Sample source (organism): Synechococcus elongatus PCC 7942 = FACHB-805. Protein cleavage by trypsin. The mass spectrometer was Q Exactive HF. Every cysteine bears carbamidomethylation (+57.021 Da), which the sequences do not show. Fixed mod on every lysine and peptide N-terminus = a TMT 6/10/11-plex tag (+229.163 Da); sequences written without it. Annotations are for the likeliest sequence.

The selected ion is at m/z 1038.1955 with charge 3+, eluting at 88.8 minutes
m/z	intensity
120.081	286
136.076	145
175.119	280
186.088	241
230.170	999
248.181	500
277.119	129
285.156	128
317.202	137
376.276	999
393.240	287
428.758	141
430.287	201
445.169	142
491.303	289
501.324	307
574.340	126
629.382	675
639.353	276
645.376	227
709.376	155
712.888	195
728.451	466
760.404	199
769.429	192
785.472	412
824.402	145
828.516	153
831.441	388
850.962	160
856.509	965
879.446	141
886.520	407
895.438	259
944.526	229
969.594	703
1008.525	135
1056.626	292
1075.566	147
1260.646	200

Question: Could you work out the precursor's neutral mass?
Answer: 3111.565 Da, obtained as 3 × (m/z − 1.00728).

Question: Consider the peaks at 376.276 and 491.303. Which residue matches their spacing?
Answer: Observed difference: 115.027. Matching residue: aspartate (D). Residue mass: 115.027.

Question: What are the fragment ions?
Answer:
120.081	immonium F
186.088	GQ internal
230.170	tag ion
277.119	FE internal
285.156	QVG internal
317.202	b1
376.276	y1
430.287	b2
491.303	y2
501.324	b3
574.340	y3-CH4SO
629.382	b4
645.376	y4-CH4SO
709.376	y4
728.451	b5
760.404	y5-CH4SO
785.472	b6
824.402	y5
828.516	a7
831.441	y6-CH4SO
856.509	b7
895.438	y6
944.526	y7-CH4SO
969.594	b8
1008.525	y7
1056.626	b9
1075.566	y8-CH4SO
1260.646	y10-CH4SO

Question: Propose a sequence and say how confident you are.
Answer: SIAQVGAISAGNDFEVGQMIADAM(+15.99)DK
Confidence in the match: almost certain, 99%

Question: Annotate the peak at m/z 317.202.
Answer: m/z 317.202 = b1; the first residue (S), charge 1+.